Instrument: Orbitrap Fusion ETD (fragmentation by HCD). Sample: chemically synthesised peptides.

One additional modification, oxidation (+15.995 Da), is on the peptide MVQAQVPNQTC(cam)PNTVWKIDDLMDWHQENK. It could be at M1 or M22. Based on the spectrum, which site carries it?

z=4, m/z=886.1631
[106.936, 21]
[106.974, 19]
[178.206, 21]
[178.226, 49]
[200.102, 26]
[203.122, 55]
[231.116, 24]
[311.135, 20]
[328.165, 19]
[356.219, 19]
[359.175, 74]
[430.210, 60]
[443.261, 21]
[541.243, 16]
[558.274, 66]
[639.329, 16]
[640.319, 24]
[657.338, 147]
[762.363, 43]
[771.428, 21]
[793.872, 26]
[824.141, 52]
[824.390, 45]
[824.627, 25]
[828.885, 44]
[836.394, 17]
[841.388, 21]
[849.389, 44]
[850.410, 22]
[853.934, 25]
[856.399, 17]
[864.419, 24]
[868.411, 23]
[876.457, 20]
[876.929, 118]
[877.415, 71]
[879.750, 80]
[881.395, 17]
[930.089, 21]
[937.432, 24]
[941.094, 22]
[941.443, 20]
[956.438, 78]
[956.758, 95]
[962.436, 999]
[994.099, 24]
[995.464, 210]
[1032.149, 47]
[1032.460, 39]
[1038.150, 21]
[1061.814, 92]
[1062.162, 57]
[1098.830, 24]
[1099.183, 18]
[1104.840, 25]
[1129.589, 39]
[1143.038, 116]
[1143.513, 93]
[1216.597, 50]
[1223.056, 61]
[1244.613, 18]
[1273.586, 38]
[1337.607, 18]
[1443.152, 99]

b6 at 657.338, y23^3 at 962.436 and y18^2 at 1143.038 can be matched with the modification on M22, but not with it on M1. M22 is the site: MVQAQVPNQTC(cam)PNTVWKIDDLM(ox)DWHQENK.

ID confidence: good, 95%
Fragment matches: 328.165 (y5^2), 841.388 (y6), 956.438 (y7), 937.432 (y14^2), 1143.038 (y18^2), 762.363 (y18^3), 1223.056 (y19^2), 1273.586 (y20^2), 849.389 (y20^3), 1337.607 (y21^2), 930.089 (y22^3), 1443.152 (y23^2), 962.436 (y23^3), 995.464 (y24^3), 1038.150 (y25^3), 1061.814 (y26^3), 231.116 (b2), 359.175 (b3), 430.210 (b4), 558.274 (b5), 657.338 (b6), 541.243 (b5-17), 639.329 (b6-18), 640.319 (b6-17), 850.410 (b8-18), 203.122 (a2), 200.102 (QA internal), 1062.162 (y26^3 iso1)